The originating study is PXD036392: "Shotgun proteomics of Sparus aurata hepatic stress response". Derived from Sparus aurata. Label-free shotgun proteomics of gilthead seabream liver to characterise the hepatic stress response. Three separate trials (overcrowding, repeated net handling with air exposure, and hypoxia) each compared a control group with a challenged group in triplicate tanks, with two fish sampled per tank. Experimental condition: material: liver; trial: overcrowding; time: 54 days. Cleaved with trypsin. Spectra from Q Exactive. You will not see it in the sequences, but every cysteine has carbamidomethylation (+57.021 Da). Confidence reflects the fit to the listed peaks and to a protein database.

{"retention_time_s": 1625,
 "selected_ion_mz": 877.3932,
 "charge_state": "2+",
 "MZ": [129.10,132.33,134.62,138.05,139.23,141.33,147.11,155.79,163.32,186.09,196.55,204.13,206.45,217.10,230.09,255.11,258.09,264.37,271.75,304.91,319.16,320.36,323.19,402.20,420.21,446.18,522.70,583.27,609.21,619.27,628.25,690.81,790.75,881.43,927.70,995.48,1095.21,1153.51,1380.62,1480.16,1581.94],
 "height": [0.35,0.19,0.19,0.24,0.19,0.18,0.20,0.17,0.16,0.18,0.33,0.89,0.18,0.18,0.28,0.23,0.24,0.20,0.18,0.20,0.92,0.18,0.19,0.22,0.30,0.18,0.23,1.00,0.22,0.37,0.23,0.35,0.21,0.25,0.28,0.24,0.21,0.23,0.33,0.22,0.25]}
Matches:
* QGSTPCQNGAAVYTN[+0.9840]GK, probability 0.99
PTMs: deamidation on N15
Chemical formula: C71H112N22O28S
Monoisotopic mass: 1752.7737 Da
Residues whose order the peaks leave open: Q1-G2, S3-T4, P5-Q7, G9-V12
What each peak is: 147.11 y1+, 204.13 y2+, 319.16 y3+, 420.21 y4+, 583.27 y5+, 881.43 y9+, 995.48 y10+, 1380.62 y13+, 690.81 y13++, 186.09 b2+, 129.10 y1-H2O+, 402.20 y4-H2O+, 255.11 b3-H2O+, 1153.51 b12-H2O+, 230.09 int(PC-CO), 258.09 int(PC), 628.25 int(PCQNGA)